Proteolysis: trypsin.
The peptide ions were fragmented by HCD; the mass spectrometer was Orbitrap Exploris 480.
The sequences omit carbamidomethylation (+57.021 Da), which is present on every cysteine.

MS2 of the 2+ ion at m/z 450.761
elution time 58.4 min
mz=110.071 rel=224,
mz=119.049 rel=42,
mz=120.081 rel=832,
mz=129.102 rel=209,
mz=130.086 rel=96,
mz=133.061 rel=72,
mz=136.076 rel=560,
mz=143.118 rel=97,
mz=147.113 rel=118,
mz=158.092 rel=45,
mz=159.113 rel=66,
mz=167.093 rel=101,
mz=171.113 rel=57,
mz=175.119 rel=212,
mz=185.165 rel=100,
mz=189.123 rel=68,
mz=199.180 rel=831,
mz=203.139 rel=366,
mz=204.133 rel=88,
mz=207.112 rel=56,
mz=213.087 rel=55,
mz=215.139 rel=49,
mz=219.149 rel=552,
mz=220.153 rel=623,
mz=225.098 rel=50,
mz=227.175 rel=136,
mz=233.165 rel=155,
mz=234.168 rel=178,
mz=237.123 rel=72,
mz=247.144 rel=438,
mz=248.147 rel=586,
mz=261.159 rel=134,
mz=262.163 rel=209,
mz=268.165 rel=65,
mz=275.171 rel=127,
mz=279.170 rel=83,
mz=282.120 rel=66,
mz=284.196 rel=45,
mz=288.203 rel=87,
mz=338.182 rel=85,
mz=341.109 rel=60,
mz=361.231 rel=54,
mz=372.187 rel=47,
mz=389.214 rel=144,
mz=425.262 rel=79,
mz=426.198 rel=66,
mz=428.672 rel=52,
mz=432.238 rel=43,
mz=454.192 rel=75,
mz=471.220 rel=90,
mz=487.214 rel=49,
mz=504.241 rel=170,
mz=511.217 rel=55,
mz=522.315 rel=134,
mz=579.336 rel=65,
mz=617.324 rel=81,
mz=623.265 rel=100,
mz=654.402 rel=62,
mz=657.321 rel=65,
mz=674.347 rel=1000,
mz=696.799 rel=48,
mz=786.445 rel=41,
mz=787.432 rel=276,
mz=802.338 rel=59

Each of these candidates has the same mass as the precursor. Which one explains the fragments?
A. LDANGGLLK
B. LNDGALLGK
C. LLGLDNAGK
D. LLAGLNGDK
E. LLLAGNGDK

C. b and y ions matched to peaks: 3 for A, 4 for B, 10 for C, 4 for D and 4 for E.

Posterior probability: 98%
Fragment ions:
129.102: y1-H2O
130.086: y1-NH3
147.113: y1
199.180: a2
204.133: y2
227.175: b2
275.171: y3
284.196: b3
372.187: y4-NH3
389.214: y4
487.214: y5-NH3
504.241: y5
617.324: y6
657.321: y7-NH3
674.347: y7
787.432: y8